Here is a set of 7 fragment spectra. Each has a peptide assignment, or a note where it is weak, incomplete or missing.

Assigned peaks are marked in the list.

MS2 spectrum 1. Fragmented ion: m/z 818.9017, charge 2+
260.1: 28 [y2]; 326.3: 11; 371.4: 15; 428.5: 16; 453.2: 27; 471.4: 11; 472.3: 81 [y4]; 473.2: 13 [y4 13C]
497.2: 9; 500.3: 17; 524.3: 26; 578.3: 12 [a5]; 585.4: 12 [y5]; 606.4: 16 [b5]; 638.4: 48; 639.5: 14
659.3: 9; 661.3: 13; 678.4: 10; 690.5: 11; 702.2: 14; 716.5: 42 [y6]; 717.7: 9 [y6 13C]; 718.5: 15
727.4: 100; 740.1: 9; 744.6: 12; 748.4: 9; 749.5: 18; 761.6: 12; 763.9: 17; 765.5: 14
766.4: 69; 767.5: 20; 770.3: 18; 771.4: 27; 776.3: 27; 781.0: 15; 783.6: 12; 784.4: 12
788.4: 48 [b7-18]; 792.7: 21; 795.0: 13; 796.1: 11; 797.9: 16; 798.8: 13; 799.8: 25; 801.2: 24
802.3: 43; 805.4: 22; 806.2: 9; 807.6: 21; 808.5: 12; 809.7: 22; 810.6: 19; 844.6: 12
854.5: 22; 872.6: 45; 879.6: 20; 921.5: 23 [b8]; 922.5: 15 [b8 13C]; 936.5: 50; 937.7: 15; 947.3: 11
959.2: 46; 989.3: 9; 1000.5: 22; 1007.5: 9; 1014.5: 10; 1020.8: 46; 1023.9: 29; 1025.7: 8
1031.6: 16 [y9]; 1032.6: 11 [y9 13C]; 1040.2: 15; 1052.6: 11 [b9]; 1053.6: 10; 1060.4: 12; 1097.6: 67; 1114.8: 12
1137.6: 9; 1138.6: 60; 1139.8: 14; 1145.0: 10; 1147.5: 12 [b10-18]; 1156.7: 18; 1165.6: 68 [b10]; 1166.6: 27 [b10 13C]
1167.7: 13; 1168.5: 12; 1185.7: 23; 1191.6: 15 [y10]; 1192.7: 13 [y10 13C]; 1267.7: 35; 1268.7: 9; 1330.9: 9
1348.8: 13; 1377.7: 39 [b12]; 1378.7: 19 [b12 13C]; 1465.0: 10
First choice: TSEKC[Carbamidomethyl]SLDMIPDLK - high, 99%
Chemical formula: C68H117N17O25S2; Share of listed intensity explained: 24%; Backbone bonds with an ion: 6 of 13; From protein: Myoferlin (Myof, Q69ZN7); Measured neutral mass: 1635.789 Da; Order taken from the database: T1-K4, S6-D8, P11-D12, L13-K14

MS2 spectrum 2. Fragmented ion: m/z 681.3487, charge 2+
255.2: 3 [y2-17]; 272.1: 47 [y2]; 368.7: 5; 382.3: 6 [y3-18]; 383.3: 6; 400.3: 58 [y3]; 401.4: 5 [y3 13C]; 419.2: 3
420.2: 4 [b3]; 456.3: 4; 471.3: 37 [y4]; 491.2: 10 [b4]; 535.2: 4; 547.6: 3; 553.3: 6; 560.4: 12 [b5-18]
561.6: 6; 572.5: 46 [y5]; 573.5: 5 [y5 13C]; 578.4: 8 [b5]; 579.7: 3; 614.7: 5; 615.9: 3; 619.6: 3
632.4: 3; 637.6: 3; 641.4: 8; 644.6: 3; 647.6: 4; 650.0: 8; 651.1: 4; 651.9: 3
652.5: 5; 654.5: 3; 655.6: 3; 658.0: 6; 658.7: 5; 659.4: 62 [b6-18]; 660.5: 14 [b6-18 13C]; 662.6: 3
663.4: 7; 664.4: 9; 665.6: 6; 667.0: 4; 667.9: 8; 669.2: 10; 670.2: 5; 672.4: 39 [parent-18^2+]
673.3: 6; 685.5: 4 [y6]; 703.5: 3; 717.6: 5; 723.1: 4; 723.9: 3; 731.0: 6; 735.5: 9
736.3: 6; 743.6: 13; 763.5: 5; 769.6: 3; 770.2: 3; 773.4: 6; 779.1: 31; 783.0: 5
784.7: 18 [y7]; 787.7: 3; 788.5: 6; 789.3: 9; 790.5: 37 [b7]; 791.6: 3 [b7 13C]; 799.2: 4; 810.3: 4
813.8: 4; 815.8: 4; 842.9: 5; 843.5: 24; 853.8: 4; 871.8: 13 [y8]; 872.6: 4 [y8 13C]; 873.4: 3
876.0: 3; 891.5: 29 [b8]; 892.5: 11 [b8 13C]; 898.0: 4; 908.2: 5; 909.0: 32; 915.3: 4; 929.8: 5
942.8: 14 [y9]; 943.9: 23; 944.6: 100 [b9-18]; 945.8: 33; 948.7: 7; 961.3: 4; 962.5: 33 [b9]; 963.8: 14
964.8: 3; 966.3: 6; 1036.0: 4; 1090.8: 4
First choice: [Ammonia-loss]-C[Carbamidomethyl]LYASVLTAQPR - high, 99%
Chemical formula: C60H96N16O18S; Share of listed intensity explained: 56%; Backbone bonds with an ion: 8 of 11; From protein: Elongation factor 2 (Eef2, P58252); Measured neutral mass: 1360.683 Da; Order taken from the database: C1-Y3, P11-R12

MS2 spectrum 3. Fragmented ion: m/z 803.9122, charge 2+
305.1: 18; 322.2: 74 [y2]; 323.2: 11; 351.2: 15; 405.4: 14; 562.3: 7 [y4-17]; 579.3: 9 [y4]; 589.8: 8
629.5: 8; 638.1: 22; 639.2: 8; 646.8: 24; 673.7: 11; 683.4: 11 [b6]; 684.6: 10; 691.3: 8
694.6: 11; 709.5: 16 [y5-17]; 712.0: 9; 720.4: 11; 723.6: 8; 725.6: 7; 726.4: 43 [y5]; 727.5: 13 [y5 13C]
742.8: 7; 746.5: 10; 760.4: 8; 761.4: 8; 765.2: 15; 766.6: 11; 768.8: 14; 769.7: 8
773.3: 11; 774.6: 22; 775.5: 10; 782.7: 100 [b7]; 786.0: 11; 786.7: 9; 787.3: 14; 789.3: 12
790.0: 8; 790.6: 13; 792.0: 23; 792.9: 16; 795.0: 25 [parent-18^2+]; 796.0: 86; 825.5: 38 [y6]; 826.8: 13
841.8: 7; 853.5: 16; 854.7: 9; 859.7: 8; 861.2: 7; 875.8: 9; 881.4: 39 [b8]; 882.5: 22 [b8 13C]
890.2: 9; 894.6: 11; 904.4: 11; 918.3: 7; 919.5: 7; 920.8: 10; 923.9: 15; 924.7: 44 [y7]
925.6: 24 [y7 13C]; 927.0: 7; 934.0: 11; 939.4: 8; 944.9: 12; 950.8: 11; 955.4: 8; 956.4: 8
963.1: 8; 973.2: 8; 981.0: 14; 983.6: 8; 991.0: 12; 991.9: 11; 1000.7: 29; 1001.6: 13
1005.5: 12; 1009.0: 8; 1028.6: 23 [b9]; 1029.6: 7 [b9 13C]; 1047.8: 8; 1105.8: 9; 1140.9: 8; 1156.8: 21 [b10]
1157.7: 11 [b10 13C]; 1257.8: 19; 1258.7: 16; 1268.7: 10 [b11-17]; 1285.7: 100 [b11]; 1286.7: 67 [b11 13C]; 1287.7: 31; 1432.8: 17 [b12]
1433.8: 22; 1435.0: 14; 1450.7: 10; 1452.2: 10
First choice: [Ammonia-loss]-QGFPNRVVFQEFR - high, 99%
Chemical formula: C75H107N21O19; Share of listed intensity explained: 42%; Backbone bonds with an ion: 7 of 12; From protein: Myosin-9 (Myh9, Q8VDD5); Measured neutral mass: 1605.810 Da; Order taken from the database: Q1-R6

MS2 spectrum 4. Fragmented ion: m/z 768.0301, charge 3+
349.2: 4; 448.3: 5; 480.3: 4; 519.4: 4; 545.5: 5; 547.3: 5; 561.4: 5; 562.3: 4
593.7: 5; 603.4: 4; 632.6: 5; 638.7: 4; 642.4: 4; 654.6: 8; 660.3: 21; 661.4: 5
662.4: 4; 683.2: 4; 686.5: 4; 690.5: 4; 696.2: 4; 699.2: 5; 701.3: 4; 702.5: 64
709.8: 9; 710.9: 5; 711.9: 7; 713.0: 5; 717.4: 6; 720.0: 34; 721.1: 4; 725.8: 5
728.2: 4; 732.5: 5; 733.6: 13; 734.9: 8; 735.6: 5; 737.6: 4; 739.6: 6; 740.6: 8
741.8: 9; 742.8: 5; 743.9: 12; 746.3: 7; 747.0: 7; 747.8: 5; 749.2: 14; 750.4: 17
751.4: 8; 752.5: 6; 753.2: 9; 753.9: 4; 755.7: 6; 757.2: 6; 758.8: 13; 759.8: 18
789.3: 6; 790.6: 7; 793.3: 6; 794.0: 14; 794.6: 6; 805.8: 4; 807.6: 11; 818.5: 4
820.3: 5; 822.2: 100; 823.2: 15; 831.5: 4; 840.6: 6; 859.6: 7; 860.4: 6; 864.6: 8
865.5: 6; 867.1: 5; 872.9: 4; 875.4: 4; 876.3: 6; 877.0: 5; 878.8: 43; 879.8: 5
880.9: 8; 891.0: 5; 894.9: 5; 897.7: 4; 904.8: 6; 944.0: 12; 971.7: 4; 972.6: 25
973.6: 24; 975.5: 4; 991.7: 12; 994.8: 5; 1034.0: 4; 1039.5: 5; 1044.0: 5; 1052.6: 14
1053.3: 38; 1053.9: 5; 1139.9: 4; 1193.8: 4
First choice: unidentified
Measured neutral mass: 2301.068 Da

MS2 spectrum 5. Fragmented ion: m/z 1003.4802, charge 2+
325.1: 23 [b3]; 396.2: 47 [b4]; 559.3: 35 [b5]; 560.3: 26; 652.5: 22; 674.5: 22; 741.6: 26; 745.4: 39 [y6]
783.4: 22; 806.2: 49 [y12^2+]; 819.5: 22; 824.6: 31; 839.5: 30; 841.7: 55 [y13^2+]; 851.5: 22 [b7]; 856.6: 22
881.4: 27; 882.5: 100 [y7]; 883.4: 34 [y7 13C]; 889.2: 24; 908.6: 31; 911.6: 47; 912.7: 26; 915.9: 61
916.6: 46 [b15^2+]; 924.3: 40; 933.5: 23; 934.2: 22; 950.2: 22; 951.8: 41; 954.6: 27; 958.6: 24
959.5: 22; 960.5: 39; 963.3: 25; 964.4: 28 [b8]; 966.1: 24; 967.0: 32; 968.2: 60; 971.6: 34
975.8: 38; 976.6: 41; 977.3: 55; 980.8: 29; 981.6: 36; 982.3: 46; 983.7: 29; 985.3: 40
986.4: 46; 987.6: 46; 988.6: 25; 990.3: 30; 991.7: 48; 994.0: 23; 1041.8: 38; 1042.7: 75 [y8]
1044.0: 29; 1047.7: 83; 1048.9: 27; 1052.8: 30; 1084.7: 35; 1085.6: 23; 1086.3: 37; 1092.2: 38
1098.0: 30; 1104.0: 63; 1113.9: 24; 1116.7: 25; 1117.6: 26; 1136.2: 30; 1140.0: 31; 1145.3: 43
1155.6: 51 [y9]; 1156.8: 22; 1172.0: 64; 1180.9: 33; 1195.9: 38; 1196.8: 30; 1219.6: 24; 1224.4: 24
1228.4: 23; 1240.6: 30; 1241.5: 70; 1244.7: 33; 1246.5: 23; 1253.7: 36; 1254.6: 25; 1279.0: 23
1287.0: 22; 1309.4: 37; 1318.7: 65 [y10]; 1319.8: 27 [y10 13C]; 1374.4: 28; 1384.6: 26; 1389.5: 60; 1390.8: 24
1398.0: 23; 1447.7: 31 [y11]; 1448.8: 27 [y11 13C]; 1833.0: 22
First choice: [Ammonia-loss]-QNVAYEYLC[Carbamidomethyl]HLEEAKR - high, 99%
Chemical formula: C88H132N24O28S; Share of listed intensity explained: 21%; Backbone bonds with an ion: 9 of 15; From protein: Ras GTPase-activating-like protein IQGAP1 (Iqgap1, Q9JKF1); Measured neutral mass: 2004.946 Da; Order taken from the database: Q1-V3, L11-K15

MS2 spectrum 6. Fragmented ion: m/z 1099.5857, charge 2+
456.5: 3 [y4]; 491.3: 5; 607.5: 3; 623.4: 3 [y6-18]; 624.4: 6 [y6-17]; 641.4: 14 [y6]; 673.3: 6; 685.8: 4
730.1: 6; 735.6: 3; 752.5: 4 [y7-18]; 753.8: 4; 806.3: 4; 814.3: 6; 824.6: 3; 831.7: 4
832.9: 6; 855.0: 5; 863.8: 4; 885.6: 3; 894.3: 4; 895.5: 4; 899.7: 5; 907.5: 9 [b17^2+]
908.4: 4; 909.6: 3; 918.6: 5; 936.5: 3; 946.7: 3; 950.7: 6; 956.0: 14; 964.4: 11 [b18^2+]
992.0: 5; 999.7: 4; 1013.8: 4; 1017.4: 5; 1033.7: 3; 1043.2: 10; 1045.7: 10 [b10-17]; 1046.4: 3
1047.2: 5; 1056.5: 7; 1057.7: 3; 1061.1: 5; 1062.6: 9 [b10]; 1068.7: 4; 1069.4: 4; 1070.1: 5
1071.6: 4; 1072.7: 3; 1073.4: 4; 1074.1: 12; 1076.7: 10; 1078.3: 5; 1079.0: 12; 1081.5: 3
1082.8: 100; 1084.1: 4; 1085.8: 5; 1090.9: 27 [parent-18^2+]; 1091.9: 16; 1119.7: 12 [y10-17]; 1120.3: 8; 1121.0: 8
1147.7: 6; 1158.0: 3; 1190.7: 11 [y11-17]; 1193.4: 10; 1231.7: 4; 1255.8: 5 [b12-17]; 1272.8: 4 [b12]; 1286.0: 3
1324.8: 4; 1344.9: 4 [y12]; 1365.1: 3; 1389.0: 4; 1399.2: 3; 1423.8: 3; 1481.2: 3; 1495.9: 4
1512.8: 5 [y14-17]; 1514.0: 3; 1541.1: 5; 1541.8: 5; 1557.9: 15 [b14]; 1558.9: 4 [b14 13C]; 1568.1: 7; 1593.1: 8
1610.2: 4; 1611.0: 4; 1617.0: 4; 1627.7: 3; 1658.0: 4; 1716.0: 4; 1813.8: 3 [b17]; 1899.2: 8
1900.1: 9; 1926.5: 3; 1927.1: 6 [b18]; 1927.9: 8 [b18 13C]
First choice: NLALC[Carbamidomethyl]PANHAPLREQGAIPR - high, 99%
Chemical formula: C94H156N32O27S; Share of listed intensity explained: 26%; Backbone bonds with an ion: 7 of 19; From protein: Catenin beta-1 (Ctnnb1, Q02248); Measured neutral mass: 2197.157 Da; Order taken from the database: N1-N8, H9-A10, P11-L12, R13-E14, Q15-G16, P19-R20

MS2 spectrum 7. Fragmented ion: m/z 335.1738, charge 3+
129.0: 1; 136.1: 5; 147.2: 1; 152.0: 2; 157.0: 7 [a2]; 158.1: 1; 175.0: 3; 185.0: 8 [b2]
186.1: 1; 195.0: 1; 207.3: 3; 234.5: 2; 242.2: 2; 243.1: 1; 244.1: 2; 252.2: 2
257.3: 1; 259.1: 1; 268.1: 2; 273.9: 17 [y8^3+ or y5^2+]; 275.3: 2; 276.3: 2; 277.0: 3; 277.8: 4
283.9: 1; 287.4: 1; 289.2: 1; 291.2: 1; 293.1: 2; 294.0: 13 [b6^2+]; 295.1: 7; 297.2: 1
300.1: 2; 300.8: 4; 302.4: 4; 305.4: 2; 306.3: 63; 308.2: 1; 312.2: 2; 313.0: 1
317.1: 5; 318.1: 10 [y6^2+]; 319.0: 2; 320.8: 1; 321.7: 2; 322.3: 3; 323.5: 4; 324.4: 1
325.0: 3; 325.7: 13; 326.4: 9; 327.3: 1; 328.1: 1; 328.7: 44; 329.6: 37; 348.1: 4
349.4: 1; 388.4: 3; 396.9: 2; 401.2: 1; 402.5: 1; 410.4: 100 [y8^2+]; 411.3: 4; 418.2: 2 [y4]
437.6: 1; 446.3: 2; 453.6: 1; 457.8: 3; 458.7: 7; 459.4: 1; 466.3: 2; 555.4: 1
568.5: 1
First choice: [Acetyl]-AAGKSEPSSK - medium, 70%
Measured neutral mass: 1002.500 Da

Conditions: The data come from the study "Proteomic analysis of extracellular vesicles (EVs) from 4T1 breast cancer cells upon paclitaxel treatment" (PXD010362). This one is from Mus musculus. Instrument | LTQ Orbitrap Elite. Fragment m/z values are accurate only to about 0.5.